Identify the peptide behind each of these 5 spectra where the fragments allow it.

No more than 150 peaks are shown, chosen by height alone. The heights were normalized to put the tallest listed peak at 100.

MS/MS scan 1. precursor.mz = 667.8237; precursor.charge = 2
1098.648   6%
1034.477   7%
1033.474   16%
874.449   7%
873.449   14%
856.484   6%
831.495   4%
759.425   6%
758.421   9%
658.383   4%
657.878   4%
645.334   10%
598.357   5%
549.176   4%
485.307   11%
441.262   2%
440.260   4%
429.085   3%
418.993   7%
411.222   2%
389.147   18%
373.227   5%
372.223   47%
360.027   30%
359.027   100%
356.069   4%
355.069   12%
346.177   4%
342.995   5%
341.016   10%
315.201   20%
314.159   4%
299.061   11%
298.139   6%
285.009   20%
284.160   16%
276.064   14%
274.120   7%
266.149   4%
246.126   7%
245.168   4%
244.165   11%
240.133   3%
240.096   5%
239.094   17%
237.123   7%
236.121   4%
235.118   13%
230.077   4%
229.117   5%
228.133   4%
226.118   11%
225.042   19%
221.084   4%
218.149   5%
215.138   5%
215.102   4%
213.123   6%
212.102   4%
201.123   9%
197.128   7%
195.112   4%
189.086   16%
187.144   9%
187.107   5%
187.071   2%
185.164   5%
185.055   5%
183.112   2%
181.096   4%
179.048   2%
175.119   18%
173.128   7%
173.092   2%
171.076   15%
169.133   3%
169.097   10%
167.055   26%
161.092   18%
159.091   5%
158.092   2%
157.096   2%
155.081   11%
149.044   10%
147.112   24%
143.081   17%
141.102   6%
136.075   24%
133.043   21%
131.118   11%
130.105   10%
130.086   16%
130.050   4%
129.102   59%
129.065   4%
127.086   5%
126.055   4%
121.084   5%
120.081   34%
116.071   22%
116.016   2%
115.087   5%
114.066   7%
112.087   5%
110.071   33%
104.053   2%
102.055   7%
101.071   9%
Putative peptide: STLC[Carbamidomethyl]DLC[Carbamidomethyl]IGPAK
How sure: 0.99
Other contenders: nothing close
Matched intensity: 34%
Fragment matches: 129.102 (y_1-H2O) | 130.086 (y_1-NH3) | 130.105 (y_1-H2O iso1) | 133.043 (imm C(cam)) | 147.112 (y_1) | 161.092 (a_2) | 171.076 (b_2-H2O) | 189.086 (b_2) | 201.123 (y_2-NH3) | 218.149 (y_2) | 226.118 (int. GPA) | 284.160 (b_3-H2O) | 315.201 (y_3) | 372.223 (y_4) | 373.227 (y_4 iso1) | 389.147 (int. LC[Carbamidomethyl]D) | 485.307 (y_5) | 549.176 (int. C[Carbamidomethyl]DLC[Carbamidomethyl]) | 645.334 (y_6) | 758.421 (y_7) | 759.425 (y_7 iso1) | 873.449 (y_8) | 874.449 (y_8 iso1) | 1033.474 (y_9) | 1034.477 (y_9 iso1)

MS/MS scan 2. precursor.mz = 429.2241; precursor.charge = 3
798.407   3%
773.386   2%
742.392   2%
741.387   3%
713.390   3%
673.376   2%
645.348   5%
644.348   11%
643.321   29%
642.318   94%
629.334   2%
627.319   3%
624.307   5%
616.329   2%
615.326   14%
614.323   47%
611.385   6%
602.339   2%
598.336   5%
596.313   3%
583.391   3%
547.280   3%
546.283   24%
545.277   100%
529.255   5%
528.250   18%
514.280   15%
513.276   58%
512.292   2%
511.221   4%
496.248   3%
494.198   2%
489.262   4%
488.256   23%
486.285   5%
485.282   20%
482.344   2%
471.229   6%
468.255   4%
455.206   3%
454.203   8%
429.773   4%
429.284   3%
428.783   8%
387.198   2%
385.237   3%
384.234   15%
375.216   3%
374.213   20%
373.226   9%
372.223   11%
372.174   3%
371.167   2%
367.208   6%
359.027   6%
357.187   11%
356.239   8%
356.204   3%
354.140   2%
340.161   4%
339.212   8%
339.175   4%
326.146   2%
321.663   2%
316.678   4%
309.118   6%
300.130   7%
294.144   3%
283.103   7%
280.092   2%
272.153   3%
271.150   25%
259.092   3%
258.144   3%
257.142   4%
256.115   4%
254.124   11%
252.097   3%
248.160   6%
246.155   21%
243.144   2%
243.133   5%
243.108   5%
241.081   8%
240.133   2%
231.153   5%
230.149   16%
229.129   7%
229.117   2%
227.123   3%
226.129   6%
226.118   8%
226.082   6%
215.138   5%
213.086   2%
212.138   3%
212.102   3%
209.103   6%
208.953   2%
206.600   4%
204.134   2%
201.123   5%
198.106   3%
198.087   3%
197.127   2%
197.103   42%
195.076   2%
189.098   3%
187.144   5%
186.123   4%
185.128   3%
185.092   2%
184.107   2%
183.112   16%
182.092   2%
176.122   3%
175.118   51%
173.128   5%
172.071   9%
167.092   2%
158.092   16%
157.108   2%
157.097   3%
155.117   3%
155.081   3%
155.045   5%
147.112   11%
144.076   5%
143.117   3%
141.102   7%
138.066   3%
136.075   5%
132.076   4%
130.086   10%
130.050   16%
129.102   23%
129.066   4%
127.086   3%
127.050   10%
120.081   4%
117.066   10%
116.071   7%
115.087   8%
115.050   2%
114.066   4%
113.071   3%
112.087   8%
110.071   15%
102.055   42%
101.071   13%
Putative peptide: [Carbamidomethyl]-GRLEEVGNQAR
How sure: 0.75
Other contenders: nothing close
Fragment matches: 101.071 (imm Q) | 102.055 (imm E) | 112.087 (imm R-NH3) | 115.050 (b_1) | 129.102 (int. VG-CO) | 144.076 (int. GN-CO) | 157.097 (int. VG) | 157.108 (y_1-H2O) | 158.092 (y_1-NH3) | 172.071 (int. GN) | 175.118 (y_1) | 176.122 (y_1 iso1) | 184.107 (b_3-NH3++) | 201.123 (int. EV-CO) | 215.138 (int. LE-CO) | 229.117 (int. EV) | 229.129 (y_2-NH3) | 241.081 (int. EE-H2O) | 243.108 (int. NQ) | 243.133 (int. LE) | 246.155 (y_2) | 254.124 (b_2-NH3) | 257.142 (b_4++) | 259.092 (int. EE) | 271.150 (b_2) | 272.153 (b_2 iso1) | 300.130 (int. GNQ) | 321.663 (b_5++) | 339.175 (y_9+++) | 356.204 (y_3-H2O) | 356.239 (a_3) | 357.187 (y_3-NH3) | 367.208 (b_3-NH3) | 371.167 (int. GNQA) | 372.174 (int. LEE) | 374.213 (y_3) | 375.216 (y_3 iso1) | 384.234 (b_3) | 385.237 (b_3 iso1) | 387.198 (y_7++) | 471.229 (y_4-NH3) | 485.282 (a_4) | 486.285 (a_4 iso1) | 488.256 (y_4) | 489.262 (y_4 iso1) | 496.248 (b_4-NH3) | 513.276 (b_4) | 514.280 (b_4 iso1) | 528.250 (y_5-NH3) | 529.255 (y_5-NH3 iso1) | 545.277 (y_5) | 546.283 (y_5 iso1) | 614.323 (a_5) | 615.326 (a_5 iso1) | 616.329 (a_5 iso2) | 624.307 (b_5-H2O) | 627.319 (y_6-NH3) | 642.318 (b_5) | 643.321 (b_5 iso1) | 644.348 (y_6) | 645.348 (y_6 iso1) | 713.390 (a_6) | 741.387 (b_6) | 742.392 (b_6 iso1) | 773.386 (y_7) | 798.407 (b_7)

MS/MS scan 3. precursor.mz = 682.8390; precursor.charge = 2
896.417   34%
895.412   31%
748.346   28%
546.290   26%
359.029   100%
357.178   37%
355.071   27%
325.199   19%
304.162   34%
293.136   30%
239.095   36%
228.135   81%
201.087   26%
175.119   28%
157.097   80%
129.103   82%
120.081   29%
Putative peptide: [Carbamyl]-IAELFSDLEER
How sure: 0.90
Other contenders: nothing close
Matched intensity: 71%
Fragment matches: 120.081 (imm F) | 129.103 (a_1) | 157.097 (b_1) | 175.119 (y_1) | 201.087 (int. AE) | 228.135 (b_2) | 304.162 (y_2) | 357.178 (b_3) | 546.290 (y_4) | 748.346 (y_6) | 895.412 (y_7) | 896.417 (y_7 iso1)

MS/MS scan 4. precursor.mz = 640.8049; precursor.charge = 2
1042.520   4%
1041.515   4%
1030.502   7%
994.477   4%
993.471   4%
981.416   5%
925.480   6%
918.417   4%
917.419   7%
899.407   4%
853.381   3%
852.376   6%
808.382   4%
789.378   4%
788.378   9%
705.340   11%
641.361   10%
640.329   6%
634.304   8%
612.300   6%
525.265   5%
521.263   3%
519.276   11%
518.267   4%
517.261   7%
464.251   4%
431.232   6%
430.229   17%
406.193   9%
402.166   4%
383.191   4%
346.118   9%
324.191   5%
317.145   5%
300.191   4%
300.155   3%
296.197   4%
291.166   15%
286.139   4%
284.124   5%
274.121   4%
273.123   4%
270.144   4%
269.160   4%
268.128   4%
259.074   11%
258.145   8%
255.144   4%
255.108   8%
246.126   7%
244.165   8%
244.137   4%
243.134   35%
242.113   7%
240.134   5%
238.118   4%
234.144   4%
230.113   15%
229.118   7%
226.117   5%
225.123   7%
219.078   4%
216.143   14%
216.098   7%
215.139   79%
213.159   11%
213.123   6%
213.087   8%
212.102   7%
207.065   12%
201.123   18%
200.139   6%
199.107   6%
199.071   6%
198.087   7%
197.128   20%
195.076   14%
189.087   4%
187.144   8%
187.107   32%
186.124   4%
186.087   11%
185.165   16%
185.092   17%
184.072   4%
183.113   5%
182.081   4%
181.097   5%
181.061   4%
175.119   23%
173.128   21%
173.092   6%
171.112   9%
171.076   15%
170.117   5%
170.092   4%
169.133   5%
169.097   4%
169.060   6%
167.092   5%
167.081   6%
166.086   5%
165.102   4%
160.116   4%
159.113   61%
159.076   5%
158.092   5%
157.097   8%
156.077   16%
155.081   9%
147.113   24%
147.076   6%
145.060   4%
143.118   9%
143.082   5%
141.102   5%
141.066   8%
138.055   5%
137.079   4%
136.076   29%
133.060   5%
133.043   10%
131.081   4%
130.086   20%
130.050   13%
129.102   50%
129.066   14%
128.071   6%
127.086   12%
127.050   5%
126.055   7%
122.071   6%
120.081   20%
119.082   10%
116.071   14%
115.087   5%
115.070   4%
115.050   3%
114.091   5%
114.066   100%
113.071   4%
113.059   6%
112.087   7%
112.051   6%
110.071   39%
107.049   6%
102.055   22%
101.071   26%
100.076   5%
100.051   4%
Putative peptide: SVIEM[Oxidation]ADLDGSK
How sure: 0.99
Other contenders: nothing close
Matched intensity: 22%
Fragment matches: 102.055 (imm E) | 129.102 (y_1-H2O) | 130.086 (y_1-NH3) | 147.113 (y_1) | 159.113 (a_2) | 160.116 (a_2 iso1) | 169.097 (b_2-H2O) | 187.107 (b_2) | 234.144 (y_2) | 291.166 (y_3) | 300.191 (b_3) | 406.193 (y_4) | 519.276 (y_5) | 634.304 (y_6) | 705.340 (y_7) | 788.378 (y_8-CH4SO) | 789.378 (y_8-CH4SO iso1) | 852.376 (y_8) | 853.381 (y_8 iso1) | 917.419 (y_9-CH4SO) | 918.417 (y_9-CH4SO iso1) | 981.416 (y_9) | 1030.502 (y_10-CH4SO)

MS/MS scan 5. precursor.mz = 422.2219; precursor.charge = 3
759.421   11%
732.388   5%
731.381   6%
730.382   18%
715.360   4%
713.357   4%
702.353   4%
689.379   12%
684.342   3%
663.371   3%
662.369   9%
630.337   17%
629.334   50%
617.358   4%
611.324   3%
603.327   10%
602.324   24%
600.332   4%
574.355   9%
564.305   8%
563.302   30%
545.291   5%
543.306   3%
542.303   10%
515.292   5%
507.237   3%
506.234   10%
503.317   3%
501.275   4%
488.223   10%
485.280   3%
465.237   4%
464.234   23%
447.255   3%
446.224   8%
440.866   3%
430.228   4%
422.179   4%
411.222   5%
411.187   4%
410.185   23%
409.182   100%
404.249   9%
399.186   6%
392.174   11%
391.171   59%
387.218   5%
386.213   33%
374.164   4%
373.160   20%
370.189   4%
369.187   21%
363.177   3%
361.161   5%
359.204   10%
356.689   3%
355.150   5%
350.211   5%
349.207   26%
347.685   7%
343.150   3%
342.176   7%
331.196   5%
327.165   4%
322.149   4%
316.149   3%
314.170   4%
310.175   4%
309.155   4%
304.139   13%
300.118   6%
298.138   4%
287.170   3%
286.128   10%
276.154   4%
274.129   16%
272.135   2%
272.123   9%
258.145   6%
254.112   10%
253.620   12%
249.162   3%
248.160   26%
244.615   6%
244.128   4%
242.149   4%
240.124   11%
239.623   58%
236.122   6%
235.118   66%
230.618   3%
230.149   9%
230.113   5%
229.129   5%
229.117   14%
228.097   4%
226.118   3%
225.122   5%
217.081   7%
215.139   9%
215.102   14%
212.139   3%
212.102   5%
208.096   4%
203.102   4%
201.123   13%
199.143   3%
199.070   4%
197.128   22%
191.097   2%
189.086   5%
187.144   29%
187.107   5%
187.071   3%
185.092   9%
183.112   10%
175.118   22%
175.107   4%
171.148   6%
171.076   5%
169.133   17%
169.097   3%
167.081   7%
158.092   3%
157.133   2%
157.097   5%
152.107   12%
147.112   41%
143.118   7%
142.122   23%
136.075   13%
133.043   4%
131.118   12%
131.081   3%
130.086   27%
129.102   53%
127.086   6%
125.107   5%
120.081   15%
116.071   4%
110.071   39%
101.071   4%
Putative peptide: HPSSPPVVDTTK
How sure: 0.99
Other contenders: nothing close
Matched intensity: 52%
Fragment matches: 110.071 (imm H) | 116.071 (y_2-NH3++) | 129.102 (y_1-H2O) | 130.086 (y_1-NH3) | 147.112 (y_1) | 157.097 (int. PS-CO) | 167.081 (int. PS-H2O) | 169.133 (int. PV-CO) | 171.148 (int. VV-CO) | 175.107 (y_3++) | 185.092 (int. PS) | 187.107 (int. VD-CO) | 189.086 (int. DT-CO) | 197.128 (int. PV) | 199.070 (int. DT-H2O) | 199.143 (int. VV) | 203.102 (int. TT) | 215.102 (int. VD) | 217.081 (int. DT) | 230.149 (y_2-H2O) | 235.118 (b_2) | 236.122 (b_2 iso1) | 244.615 (b_5-H2O++) | 248.160 (y_2) | 249.162 (y_2 iso1) | 253.620 (b_5++) | 254.112 (int. PSS-H2O) | 272.123 (int. PSS) | 298.138 (int. VDT-H2O) | 304.139 (b_3-H2O) | 314.170 (int. VVD) | 316.149 (int. VDT) | 322.149 (b_3) | 331.196 (y_3-H2O) | 349.207 (y_3) | 350.211 (y_3 iso1) | 391.171 (b_4-H2O) | 392.174 (b_4-H2O iso1) | 409.182 (b_4) | 410.185 (b_4 iso1) | 411.187 (b_4 iso2) | 411.222 (int. PVVD) | 446.224 (y_4-H2O) | 464.234 (y_4) | 465.237 (y_4 iso1) | 488.223 (b_5-H2O) | 506.234 (b_5) | 507.237 (b_5 iso1) | 545.291 (y_5-H2O) | 563.302 (y_5) | 564.305 (y_5 iso1) | 662.369 (y_6) | 663.371 (y_6 iso1) | 684.342 (b_7-H2O) | 702.353 (b_7) | 759.421 (y_7)

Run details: The sample material stems from Rattus norvegicus. Protease: trypsin.